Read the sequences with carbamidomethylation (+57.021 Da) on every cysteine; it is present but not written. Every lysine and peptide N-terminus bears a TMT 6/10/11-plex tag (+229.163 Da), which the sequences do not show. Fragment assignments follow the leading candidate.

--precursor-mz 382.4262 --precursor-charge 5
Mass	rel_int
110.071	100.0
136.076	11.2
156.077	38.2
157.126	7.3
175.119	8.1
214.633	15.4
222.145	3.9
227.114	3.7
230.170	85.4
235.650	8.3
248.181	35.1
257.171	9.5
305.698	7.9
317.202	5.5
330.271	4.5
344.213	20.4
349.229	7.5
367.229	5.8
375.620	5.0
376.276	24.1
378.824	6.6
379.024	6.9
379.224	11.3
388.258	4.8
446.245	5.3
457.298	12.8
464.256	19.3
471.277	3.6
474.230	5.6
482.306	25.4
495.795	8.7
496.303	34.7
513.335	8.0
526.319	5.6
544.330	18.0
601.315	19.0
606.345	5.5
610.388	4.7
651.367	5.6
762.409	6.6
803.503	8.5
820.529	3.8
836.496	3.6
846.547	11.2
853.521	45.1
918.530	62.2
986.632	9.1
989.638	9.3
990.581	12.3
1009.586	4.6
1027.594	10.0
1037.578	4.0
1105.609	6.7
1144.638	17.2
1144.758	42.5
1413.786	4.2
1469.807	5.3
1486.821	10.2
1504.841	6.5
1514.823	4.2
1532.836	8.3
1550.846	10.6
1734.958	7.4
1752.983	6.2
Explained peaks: 110.071: Imm-H, 230.170: tag ion, 918.530: b4, 853.521: y5, 376.276: y1, 990.581: y6, 379.224: parent-NH3(5+) isotope, 257.171: y2(2+), 495.795: y6(2+), 803.503: b3, 1532.836: b9, 513.335: y2, 305.698: y3(2+), 379.024: parent-NH3(5+), 1105.609: y7, 378.824: parent-H2O(5+), 1504.841: a9, 317.202: b1, 446.245: b2, 610.388: y3, 1514.823: b9-H2O, 1037.578: b5-H2O, 836.496: y5-NH3
Assignment: SEKDHSRPHK, probability 0.99
Monoisotopic mass: 1907.0946 Da; Matched intensity: 47%; Backbone bonds with an ion: 8 of 9; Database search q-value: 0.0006; From protein: Synaptopodin-2 (SYNPO2, Q9UMS6); Order not fixed by the main ion series: S6-R7

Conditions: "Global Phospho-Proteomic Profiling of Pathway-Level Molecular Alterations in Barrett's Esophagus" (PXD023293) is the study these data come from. Sampled organism(s): Homo sapiens. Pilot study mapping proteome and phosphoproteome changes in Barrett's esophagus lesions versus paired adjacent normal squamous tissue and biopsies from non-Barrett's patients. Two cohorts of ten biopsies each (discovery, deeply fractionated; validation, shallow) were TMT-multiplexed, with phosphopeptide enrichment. Recorded for this sample: material: esophageal biopsy; multiplexed: Barrett's esophagus, paired adjacent normal and non-Barrett's control biopsies. Proteolysis: trypsin. The data come from Q Exactive HF-X. Charge deconvolution was applied to those fragments whose charge was readable.